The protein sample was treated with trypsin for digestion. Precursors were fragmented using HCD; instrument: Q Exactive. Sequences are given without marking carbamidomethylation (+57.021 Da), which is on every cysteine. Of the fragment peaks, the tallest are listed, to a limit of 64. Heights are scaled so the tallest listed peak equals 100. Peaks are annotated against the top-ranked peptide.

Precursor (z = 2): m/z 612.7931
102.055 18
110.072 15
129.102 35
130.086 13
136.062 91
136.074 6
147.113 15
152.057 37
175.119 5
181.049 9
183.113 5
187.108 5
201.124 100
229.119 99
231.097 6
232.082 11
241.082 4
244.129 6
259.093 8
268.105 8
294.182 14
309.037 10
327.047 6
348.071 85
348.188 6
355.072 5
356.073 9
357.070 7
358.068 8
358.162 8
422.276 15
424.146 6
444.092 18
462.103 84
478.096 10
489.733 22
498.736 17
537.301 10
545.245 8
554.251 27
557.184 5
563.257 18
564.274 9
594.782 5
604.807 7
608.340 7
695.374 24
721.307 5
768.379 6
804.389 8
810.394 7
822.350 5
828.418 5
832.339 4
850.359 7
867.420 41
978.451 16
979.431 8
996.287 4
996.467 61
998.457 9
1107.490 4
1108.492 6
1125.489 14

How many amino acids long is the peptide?
It contains 11 residues.

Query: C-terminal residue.
Lysine (K).

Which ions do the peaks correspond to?
imm E at 102.055, y1-H2O at 129.102, y1-NH3 at 130.086, y1 at 147.113, a2 at 201.124, b2 at 229.119, EE-CO internal at 231.097, EE-H2O internal at 241.082, DK internal at 244.129, EE internal at 259.093, y2 at 294.182, y6^2+ at 348.188, b3 at 358.162, y3 at 422.276, y9-H2O^2+ at 489.733, y9^2+ at 498.736, y4 at 537.301, y10-H2O^2+ at 554.251, y10^2+ at 563.257, y5 at 608.340, y6 at 695.374, y7 at 810.394, y8 at 867.420, y9-H2O at 978.451, y9-NH3 at 979.431, y9 at 996.467, y10-H2O at 1107.490, y10-NH3 at 1108.492

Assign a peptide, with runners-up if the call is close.
VEEGDSADKFK
Probability correct: 99%

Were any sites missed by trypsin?
Cleavage did not occur after K9; the total is 1.